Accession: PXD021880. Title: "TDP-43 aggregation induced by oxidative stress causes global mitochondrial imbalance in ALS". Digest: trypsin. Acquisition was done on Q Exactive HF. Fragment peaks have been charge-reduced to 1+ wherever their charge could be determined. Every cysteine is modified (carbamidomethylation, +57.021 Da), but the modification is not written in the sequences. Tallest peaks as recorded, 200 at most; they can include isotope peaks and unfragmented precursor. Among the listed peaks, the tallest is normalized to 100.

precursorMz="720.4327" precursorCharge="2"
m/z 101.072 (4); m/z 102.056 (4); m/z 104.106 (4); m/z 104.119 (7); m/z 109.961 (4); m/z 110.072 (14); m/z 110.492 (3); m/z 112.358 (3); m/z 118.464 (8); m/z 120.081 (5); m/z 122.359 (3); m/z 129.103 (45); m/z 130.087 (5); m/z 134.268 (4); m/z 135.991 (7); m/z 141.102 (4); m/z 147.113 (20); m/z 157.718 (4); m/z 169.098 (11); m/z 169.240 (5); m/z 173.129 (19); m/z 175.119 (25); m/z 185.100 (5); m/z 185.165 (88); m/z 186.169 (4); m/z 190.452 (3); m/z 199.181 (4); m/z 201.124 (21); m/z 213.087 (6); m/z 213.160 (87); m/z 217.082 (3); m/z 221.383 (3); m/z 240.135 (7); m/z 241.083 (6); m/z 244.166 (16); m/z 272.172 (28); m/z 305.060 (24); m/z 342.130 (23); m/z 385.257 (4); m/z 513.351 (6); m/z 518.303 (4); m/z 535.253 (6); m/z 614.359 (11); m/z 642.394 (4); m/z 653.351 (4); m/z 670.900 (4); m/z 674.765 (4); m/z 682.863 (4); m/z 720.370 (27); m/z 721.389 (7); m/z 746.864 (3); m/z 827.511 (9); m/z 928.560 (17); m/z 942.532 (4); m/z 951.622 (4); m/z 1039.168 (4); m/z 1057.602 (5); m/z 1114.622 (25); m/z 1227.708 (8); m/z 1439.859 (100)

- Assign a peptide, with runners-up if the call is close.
  1. VLLGETGKEKLPR [0.99]

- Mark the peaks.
  175.119 y1, 272.172 y2, 385.257 y3, 513.351 y4, 642.394 y5, 827.511 y7, 928.560 y8, 1057.602 y9, 1114.622 y10, 1227.708 y11, 614.359 y11^2, 670.900 y12^2, 213.160 b2, 185.165 a2, 1439.859 prec, 102.056 imm(E), 186.169 a2 iso1